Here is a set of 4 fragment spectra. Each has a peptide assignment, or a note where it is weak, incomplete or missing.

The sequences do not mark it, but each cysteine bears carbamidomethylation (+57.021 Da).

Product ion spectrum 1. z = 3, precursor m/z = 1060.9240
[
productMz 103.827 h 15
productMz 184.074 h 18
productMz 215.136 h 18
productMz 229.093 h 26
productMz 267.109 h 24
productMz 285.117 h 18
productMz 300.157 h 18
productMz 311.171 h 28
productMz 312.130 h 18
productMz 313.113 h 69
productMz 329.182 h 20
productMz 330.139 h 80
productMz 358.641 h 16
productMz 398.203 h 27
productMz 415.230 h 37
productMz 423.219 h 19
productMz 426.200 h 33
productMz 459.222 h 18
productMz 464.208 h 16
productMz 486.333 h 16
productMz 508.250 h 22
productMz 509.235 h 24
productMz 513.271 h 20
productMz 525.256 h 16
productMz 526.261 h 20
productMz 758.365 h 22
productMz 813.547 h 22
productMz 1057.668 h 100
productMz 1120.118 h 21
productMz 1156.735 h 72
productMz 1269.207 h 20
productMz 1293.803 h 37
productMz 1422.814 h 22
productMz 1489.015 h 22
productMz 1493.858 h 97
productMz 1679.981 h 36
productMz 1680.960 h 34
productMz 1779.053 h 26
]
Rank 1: TNGGITVAEVTGSNVVSVAEHVLMTILVLVR selected as M+2 (confidence 0.70); alternatively TNGGITVAEVTGSN(deam)VVSVAEHVLMTILVLVR selected as M+1 (confidence 0.20)
From protein: Formate dehydrogenase (fdh, Q07103) | Taxon: Neurospora crassa
Identified fragments for the leading candidate:
[
productMz 103.827 h 15 label unknown
productMz 184.074 h 18 label unknown
productMz 215.136 h 18 label IT internal
productMz 229.093 h 26 label NGG internal
productMz 267.109 h 24 label unknown
productMz 285.117 h 18 label unknown
productMz 300.157 h 18 label unknown
productMz 311.171 h 28 label unknown
productMz 312.130 h 18 label b4-H2O+
productMz 313.113 h 69 label b4-NH3+
productMz 329.182 h 20 label unknown
productMz 330.139 h 80 label b4+
productMz 358.641 h 16 label unknown
productMz 398.203 h 27 label unknown
productMz 415.230 h 37 label unknown
productMz 423.219 h 19 label unknown
productMz 426.200 h 33 label b5-NH3+
productMz 459.222 h 18 label unknown
productMz 464.208 h 16 label unknown
productMz 486.333 h 16 label y4+
productMz 508.250 h 22 label unknown
productMz 509.235 h 24 label unknown
productMz 513.271 h 20 label unknown
productMz 525.256 h 16 label unknown
productMz 526.261 h 20 label b6-H2O+
productMz 758.365 h 22 label unknown
productMz 813.547 h 22 label y7+
productMz 1057.668 h 100 label y9+
productMz 1120.118 h 21 label unknown
productMz 1156.735 h 72 label y10+
productMz 1269.207 h 20 label unknown
productMz 1293.803 h 37 label y11+
productMz 1422.814 h 22 label y12+
productMz 1489.015 h 22 label unknown
productMz 1493.858 h 97 label y13+
productMz 1679.981 h 36 label y15+
productMz 1680.960 h 34 label unknown
productMz 1779.053 h 26 label y16+
]

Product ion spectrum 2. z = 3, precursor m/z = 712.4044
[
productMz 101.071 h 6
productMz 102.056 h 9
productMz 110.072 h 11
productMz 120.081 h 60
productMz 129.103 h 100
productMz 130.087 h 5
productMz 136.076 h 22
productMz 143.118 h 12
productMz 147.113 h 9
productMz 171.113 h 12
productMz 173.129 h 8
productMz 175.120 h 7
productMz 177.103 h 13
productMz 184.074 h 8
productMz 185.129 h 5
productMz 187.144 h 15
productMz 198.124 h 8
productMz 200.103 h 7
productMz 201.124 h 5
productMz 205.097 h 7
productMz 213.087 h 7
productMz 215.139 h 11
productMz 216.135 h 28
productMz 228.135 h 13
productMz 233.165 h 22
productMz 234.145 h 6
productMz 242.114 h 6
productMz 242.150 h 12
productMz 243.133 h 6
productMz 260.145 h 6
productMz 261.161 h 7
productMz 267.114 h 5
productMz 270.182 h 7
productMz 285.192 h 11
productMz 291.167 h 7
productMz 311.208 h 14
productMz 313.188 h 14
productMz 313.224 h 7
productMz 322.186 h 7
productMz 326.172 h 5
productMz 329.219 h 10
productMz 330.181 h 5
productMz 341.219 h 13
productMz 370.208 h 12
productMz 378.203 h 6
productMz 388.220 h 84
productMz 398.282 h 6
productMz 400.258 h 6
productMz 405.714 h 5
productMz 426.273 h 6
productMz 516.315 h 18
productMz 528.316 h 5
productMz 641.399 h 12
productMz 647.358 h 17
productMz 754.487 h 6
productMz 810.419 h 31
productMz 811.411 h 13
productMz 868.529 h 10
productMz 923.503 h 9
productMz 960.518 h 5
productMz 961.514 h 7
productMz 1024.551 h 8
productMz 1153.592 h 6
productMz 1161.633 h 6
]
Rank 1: SKLAAGILGGLETIYMKPGSK selected as M+1 (confidence 0.99)
From protein: rRNA 2'-O-methyltransferase fibrillarin (nop-1, Q9HE26) | Taxon: Neurospora crassa
Identified fragments:
[
productMz 101.071 h 6 label unknown
productMz 102.056 h 9 label immonium E
productMz 110.072 h 11 label unknown
productMz 120.081 h 60 label unknown
productMz 129.103 h 100 label y1-H2O+
productMz 130.087 h 5 label y1-NH3+
productMz 136.076 h 22 label immonium Y
productMz 143.118 h 12 label GI-CO internal
productMz 147.113 h 9 label y1+
productMz 171.113 h 12 label GI internal
productMz 173.129 h 8 label unknown
productMz 175.120 h 7 label unknown
productMz 177.103 h 13 label unknown
productMz 184.074 h 8 label unknown
productMz 185.129 h 5 label LA internal
productMz 187.144 h 15 label TI-CO internal
productMz 198.124 h 8 label b2-H2O+
productMz 200.103 h 7 label AAG internal
productMz 201.124 h 5 label unknown
productMz 205.097 h 7 label unknown
productMz 213.087 h 7 label unknown
productMz 215.139 h 11 label TI internal
productMz 216.135 h 28 label b2+
productMz 228.135 h 13 label LGG internal
productMz 233.165 h 22 label unknown
productMz 234.145 h 6 label y2+
productMz 242.114 h 6 label PGS internal
productMz 242.150 h 12 label AGI internal
productMz 243.133 h 6 label LE internal
productMz 260.145 h 6 label MK internal
productMz 261.161 h 7 label unknown
productMz 267.114 h 5 label unknown
productMz 270.182 h 7 label unknown
productMz 285.192 h 11 label unknown
productMz 291.167 h 7 label y3+
productMz 311.208 h 14 label b3-H2O+
productMz 313.188 h 14 label LAAG internal
productMz 313.224 h 7 label KLA internal
productMz 322.186 h 7 label unknown
productMz 326.172 h 5 label unknown
productMz 329.219 h 10 label b3+
productMz 330.181 h 5 label unknown
productMz 341.219 h 13 label GILG internal
productMz 370.208 h 12 label y4-H2O+
productMz 378.203 h 6 label TIY internal
productMz 388.220 h 84 label y4+
productMz 398.282 h 6 label unknown
productMz 400.258 h 6 label b4+
productMz 405.714 h 5 label y7++
productMz 426.273 h 6 label unknown
productMz 516.315 h 18 label y5+
productMz 528.316 h 5 label b6+
productMz 641.399 h 12 label b7+
productMz 647.358 h 17 label y6+
productMz 754.487 h 6 label b8+
productMz 810.419 h 31 label y7+
productMz 811.411 h 13 label unknown
productMz 868.529 h 10 label b10+
productMz 923.503 h 9 label y8+
productMz 960.518 h 5 label unknown
productMz 961.514 h 7 label unknown
productMz 1024.551 h 8 label y9+
productMz 1153.592 h 6 label y10+
productMz 1161.633 h 6 label unknown
]

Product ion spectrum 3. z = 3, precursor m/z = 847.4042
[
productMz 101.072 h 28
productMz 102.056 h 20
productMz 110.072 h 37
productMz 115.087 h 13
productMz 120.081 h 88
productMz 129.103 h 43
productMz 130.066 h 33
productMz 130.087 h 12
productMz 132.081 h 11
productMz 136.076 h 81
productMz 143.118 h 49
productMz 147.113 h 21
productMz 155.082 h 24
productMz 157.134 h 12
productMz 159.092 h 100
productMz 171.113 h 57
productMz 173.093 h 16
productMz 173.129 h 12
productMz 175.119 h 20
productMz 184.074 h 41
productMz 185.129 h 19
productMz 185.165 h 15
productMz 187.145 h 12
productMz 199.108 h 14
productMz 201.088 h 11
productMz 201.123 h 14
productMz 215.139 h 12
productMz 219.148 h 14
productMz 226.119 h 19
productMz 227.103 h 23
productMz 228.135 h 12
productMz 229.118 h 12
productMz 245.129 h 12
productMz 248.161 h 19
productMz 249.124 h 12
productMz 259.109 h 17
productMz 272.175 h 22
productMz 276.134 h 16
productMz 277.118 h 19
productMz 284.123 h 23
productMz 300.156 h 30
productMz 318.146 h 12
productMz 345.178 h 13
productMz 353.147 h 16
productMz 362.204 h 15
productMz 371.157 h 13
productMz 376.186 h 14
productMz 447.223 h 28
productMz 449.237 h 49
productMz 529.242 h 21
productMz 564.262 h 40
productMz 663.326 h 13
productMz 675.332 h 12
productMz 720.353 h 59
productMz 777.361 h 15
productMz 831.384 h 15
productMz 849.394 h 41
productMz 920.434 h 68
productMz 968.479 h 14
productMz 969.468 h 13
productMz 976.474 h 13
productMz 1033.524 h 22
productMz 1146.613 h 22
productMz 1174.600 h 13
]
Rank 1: GLEFVEFQPEGSWLAEGVDSNTK selected as M+1 (confidence 0.95)
From protein: DUF866 domain-containing protein (NCU08505, Q7SC96) | Taxon: Neurospora crassa
Identified fragments:
[
productMz 101.072 h 28 label immonium Q
productMz 102.056 h 20 label immonium E
productMz 110.072 h 37 label unknown
productMz 115.087 h 13 label unknown
productMz 120.081 h 88 label immonium F
productMz 129.103 h 43 label y1-H2O+
productMz 130.066 h 33 label unknown
productMz 130.087 h 12 label y1-NH3+
productMz 132.081 h 11 label unknown
productMz 136.076 h 81 label unknown
productMz 143.118 h 49 label a2+
productMz 147.113 h 21 label y1+
productMz 155.082 h 24 label unknown
productMz 157.134 h 12 label LA-CO internal
productMz 159.092 h 100 label immonium W
productMz 171.113 h 57 label b2+
productMz 173.093 h 16 label y3-NH3++
productMz 173.129 h 12 label unknown
productMz 175.119 h 20 label unknown
productMz 184.074 h 41 label unknown
productMz 185.129 h 19 label LA internal
productMz 185.165 h 15 label unknown
productMz 187.145 h 12 label unknown
productMz 199.108 h 14 label PE-CO internal
productMz 201.088 h 11 label AE internal
productMz 201.123 h 14 label VE-CO internal
productMz 215.139 h 12 label unknown
productMz 219.148 h 14 label unknown
productMz 226.119 h 19 label QP internal
productMz 227.103 h 23 label PE internal
productMz 228.135 h 12 label unknown
productMz 229.118 h 12 label VE internal
productMz 245.129 h 12 label unknown
productMz 248.161 h 19 label y2+
productMz 249.124 h 12 label EF-CO internal
productMz 259.109 h 17 label EF-H2O internal
productMz 272.175 h 22 label unknown
productMz 276.134 h 16 label FQ internal
productMz 277.118 h 19 label EF internal
productMz 284.123 h 23 label PEG internal
productMz 300.156 h 30 label b3+
productMz 318.146 h 12 label unknown
productMz 345.178 h 13 label y3-NH3+
productMz 353.147 h 16 label unknown
productMz 362.204 h 15 label y3+
productMz 371.157 h 13 label PEGS internal
productMz 376.186 h 14 label EFV internal
productMz 447.223 h 28 label b4+
productMz 449.237 h 49 label y4+
productMz 529.242 h 21 label unknown
productMz 564.262 h 40 label y5+
productMz 663.326 h 13 label y6+
productMz 675.332 h 12 label b6+
productMz 720.353 h 59 label y7+
productMz 777.361 h 15 label unknown
productMz 831.384 h 15 label y8-H2O+
productMz 849.394 h 41 label y8+
productMz 920.434 h 68 label y9+
productMz 968.479 h 14 label unknown
productMz 969.468 h 13 label unknown
productMz 976.474 h 13 label unknown
productMz 1033.524 h 22 label y10+
productMz 1146.613 h 22 label unknown
productMz 1174.600 h 13 label unknown
]

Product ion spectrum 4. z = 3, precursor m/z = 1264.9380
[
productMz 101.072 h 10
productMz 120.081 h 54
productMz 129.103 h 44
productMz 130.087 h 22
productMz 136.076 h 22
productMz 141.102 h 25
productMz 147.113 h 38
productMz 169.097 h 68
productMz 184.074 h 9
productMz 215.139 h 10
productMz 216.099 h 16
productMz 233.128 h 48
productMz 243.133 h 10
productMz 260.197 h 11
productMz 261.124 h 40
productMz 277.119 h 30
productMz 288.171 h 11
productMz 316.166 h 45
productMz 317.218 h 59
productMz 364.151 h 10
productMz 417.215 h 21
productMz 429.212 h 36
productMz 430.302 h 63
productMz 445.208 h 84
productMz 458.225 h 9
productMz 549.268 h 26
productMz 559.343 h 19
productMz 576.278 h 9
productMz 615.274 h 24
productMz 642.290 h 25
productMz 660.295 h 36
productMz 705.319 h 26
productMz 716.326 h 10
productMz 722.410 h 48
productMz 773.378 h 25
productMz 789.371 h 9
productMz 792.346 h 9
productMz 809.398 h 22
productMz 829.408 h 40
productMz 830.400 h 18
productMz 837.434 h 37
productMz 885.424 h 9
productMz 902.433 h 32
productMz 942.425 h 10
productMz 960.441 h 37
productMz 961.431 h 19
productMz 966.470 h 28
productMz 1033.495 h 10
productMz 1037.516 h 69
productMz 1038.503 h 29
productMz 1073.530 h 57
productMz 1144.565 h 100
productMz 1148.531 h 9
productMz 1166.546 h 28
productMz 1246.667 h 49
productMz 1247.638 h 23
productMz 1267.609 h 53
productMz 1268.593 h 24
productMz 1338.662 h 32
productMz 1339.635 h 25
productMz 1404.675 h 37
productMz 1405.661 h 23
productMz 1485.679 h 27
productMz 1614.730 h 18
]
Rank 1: KQGDGETIMLAPYPAFESQLEFATEAEDYELGLK selected as M+2 (confidence 0.90); alternatively KQGDGETIMLAPYPAFESQ(deam)LEFATEAEDYELGLK selected as M+1 (confidence 0.10)
From protein: Valine--tRNA ligase, mitochondrial (cyt-20, P28350) | Taxon: Neurospora crassa
Identified fragments for the leading candidate:
[
productMz 101.072 h 10 label immonium Q
productMz 120.081 h 54 label b2-H2O++
productMz 129.103 h 44 label y1-H2O+
productMz 130.087 h 22 label y1-NH3+
productMz 136.076 h 22 label immonium Y
productMz 141.102 h 25 label AP-CO internal
productMz 147.113 h 38 label y1+
productMz 169.097 h 68 label AP internal
productMz 184.074 h 9 label unknown
productMz 215.139 h 10 label TI internal
productMz 216.099 h 16 label SQ internal
productMz 233.128 h 48 label PY-CO internal
productMz 243.133 h 10 label LE internal
productMz 260.197 h 11 label y2+
productMz 261.124 h 40 label PY internal
productMz 277.119 h 30 label FE internal
productMz 288.171 h 11 label unknown
productMz 316.166 h 45 label PAF internal
productMz 317.218 h 59 label y3+
productMz 364.151 h 10 label FES internal
productMz 417.215 h 21 label unknown
productMz 429.212 h 36 label b4+
productMz 430.302 h 63 label y4+
productMz 445.208 h 84 label PAFE internal
productMz 458.225 h 9 label ESQL internal
productMz 549.268 h 26 label unknown
productMz 559.343 h 19 label y5+
productMz 576.278 h 9 label PYPAF internal
productMz 615.274 h 24 label b6+
productMz 642.290 h 25 label unknown
productMz 660.295 h 36 label PAFESQ internal
productMz 705.319 h 26 label unknown
productMz 716.326 h 10 label b7+
productMz 722.410 h 48 label y6+
productMz 773.378 h 25 label unknown
productMz 789.371 h 9 label unknown
productMz 792.346 h 9 label unknown
productMz 809.398 h 22 label unknown
productMz 829.408 h 40 label b8+
productMz 830.400 h 18 label unknown
productMz 837.434 h 37 label y7+
productMz 885.424 h 9 label unknown
productMz 902.433 h 32 label unknown
productMz 942.425 h 10 label b9-H2O+
productMz 960.441 h 37 label b9+
productMz 961.431 h 19 label unknown
productMz 966.470 h 28 label y8+
productMz 1033.495 h 10 label unknown
productMz 1037.516 h 69 label y9+
productMz 1038.503 h 29 label unknown
productMz 1073.530 h 57 label b10+
productMz 1144.565 h 100 label b11+
productMz 1148.531 h 9 label y10-H2O+
productMz 1166.546 h 28 label y10+
productMz 1246.667 h 49 label unknown
productMz 1247.638 h 23 label unknown
productMz 1267.609 h 53 label y11+
productMz 1268.593 h 24 label unknown
productMz 1338.662 h 32 label y12+
productMz 1339.635 h 25 label unknown
productMz 1404.675 h 37 label b13+
productMz 1405.661 h 23 label unknown
productMz 1485.679 h 27 label unknown
productMz 1614.730 h 18 label y14+
]

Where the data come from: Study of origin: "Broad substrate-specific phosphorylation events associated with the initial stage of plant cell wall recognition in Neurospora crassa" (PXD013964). The biological material was derived from Neurospora crassa. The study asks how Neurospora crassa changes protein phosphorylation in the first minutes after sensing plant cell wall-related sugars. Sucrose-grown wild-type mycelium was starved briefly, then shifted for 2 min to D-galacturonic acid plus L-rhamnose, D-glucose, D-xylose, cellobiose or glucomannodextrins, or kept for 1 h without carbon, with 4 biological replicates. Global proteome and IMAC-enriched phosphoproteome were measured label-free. Sample details: strain: FGSC 2489; genotype: wild type; medium: Vogel's salts, pre-grown on 2% sucrose; treatment: D-galacturonic acid + L-rhamnose; dose: 1 mM each; time: 2 minute. The enzyme used for digestion was trypsin. The spectra were recorded on Q Exactive.